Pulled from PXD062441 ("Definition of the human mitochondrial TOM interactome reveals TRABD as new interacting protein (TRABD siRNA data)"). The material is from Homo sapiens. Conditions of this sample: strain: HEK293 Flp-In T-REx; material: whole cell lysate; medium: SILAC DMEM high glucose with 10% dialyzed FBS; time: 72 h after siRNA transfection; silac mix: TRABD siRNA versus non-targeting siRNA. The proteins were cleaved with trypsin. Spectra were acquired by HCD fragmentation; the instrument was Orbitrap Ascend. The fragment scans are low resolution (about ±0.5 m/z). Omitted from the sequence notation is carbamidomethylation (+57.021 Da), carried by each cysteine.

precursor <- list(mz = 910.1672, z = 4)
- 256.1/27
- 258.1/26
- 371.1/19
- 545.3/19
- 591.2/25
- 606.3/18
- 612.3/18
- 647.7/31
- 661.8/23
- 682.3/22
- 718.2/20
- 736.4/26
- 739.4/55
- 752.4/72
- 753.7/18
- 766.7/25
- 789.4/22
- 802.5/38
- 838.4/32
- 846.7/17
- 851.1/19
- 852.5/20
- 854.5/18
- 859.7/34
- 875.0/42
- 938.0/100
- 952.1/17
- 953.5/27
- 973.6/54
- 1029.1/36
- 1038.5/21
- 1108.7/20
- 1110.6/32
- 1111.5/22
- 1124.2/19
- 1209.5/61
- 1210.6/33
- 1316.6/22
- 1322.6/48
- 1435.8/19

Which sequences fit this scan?
FLNEHPGGEEVLLEQAGVDASESFEDVGHSSDAR(+10.01)
Certainty: 99%

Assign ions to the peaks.
256.1 y2, 371.1 y3, 545.3 y5, 682.3 y6, 739.4 y7, 838.4 y8, 953.5 y9, 1316.6 y12, 802.5 y15^2, 938.0 y18^2, 973.6 y19^2, 852.5 b8, 1110.6 b10, 1209.5 b11, 1322.6 b12, 661.8 b12^2, 1435.8 b13, 766.7 y14^2 or y22-H2O^3, 1111.5 b10 M+1, 1210.6 b11 M+1

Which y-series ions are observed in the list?
y2, y3, y5, y6, y7, y8, y9, y12, y15, y18 and y19.

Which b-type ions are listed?
b8, b10, b11, b12 and b13.